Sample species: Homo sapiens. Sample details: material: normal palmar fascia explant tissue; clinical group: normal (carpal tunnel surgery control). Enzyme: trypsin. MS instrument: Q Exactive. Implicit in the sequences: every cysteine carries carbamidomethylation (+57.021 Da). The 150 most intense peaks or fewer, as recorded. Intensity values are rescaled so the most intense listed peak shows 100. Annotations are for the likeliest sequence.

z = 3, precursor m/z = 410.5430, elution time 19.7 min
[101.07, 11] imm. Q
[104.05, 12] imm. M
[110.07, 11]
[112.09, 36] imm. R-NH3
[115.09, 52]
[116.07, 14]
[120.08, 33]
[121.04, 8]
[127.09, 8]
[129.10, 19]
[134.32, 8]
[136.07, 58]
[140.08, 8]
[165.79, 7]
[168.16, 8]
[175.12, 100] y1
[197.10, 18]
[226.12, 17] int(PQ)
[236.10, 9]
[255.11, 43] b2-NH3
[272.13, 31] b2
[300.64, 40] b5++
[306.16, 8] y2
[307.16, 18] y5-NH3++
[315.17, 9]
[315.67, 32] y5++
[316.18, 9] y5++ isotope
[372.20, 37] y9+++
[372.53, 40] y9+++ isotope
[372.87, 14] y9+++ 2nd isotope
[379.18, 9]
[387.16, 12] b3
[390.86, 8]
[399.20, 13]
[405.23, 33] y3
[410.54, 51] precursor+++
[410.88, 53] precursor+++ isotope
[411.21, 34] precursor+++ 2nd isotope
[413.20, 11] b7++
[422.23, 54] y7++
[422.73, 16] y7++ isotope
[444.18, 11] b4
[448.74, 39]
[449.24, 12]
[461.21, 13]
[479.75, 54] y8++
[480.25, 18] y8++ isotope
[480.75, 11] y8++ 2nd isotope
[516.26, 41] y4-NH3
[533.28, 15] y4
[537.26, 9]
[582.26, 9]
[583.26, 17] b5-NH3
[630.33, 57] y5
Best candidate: DRDGRPQVMR
Certainty: confident, 99%
Lower-ranked matches: none
Mods: none
Molecular formula: C48H84N20O16S
Error: -1.9 ppm
Intensity explained: 71%
Cleavages seen: 9 of 9
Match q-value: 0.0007
Organism: Homo sapiens
Observed mass: 1228.607 Da
Residues the ladder does not order: none